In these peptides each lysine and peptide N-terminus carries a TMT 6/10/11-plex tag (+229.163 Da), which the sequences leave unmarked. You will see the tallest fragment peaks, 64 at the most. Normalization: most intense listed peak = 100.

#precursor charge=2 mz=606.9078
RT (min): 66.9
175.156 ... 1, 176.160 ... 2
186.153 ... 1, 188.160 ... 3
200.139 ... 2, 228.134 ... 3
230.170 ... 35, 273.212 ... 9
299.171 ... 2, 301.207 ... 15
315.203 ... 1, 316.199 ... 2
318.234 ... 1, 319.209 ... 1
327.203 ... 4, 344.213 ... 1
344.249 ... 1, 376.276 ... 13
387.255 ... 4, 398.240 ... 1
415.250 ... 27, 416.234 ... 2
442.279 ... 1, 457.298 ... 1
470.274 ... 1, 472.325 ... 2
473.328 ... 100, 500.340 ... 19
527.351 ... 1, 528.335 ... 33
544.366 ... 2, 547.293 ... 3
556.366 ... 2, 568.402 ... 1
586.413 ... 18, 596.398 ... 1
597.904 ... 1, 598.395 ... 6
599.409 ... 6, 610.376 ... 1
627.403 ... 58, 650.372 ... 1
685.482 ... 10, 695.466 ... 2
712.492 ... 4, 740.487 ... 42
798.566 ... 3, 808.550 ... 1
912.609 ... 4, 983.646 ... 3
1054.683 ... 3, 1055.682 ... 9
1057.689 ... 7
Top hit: ANIVIPK (high)
Molecular formula: C51[13C]8H103N11[15N]2O13 | Calculated mass: 1211.8007 Da | Error: +0.3 ppm | Taxon: Drosophila melanogaster | Observed mass: 1211.801 Da | Order not shown by the fragments: none
Labelled peaks: y1 376.276, y2 473.328, y3 586.413, y4 685.482, y5 798.566, y6 912.609, b1 301.207, b2 415.250, b3 528.335, b4 627.403, b5 740.487, y3-H2O 568.402, b4-NH3 610.376, a1 273.212, a2 387.255, a3 500.340, a4 599.409, a5 712.492, parent-H2O^2 597.904, parent-NH3^2 598.395, internal NI-CO 200.139, internal NI 228.134, internal NIV 327.203, intact tag 230.170

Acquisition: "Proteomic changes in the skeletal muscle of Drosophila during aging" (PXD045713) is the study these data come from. Sample origin: Drosophila melanogaster. The proteins were cleaved with trypsin. Acquisition details: instrument Orbitrap Fusion, fragmentation HCD.